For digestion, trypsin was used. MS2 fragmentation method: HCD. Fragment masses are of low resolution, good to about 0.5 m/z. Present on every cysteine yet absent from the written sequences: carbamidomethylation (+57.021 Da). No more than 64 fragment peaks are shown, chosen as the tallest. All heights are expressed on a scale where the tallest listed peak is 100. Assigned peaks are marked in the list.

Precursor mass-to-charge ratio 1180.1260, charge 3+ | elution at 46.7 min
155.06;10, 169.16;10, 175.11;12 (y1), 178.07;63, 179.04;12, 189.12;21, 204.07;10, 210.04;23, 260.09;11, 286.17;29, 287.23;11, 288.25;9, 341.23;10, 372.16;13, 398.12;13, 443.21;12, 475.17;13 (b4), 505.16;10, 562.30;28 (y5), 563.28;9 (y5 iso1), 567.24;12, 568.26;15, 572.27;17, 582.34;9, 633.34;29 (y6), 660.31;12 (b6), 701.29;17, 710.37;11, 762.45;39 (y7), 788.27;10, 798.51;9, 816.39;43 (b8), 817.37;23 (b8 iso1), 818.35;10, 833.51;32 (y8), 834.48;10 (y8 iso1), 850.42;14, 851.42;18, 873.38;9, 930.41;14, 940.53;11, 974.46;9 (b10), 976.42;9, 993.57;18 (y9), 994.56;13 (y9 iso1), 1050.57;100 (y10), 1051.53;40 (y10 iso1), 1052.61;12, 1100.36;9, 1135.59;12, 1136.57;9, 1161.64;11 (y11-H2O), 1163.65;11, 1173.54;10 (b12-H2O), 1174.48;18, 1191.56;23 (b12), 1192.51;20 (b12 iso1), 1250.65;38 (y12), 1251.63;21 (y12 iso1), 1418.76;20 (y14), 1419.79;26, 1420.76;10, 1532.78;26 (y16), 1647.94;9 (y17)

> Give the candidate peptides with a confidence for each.
CPGCGQGVSAGCPGGCAEEDGGPAAEGCAEAGGCLR [0.99]

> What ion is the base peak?
Peak m/z 1050.57 -> y10: the last 10 residues (GCAEAGGCLR), charge 1+.

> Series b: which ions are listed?
b4, b6, b8, b10 and b12.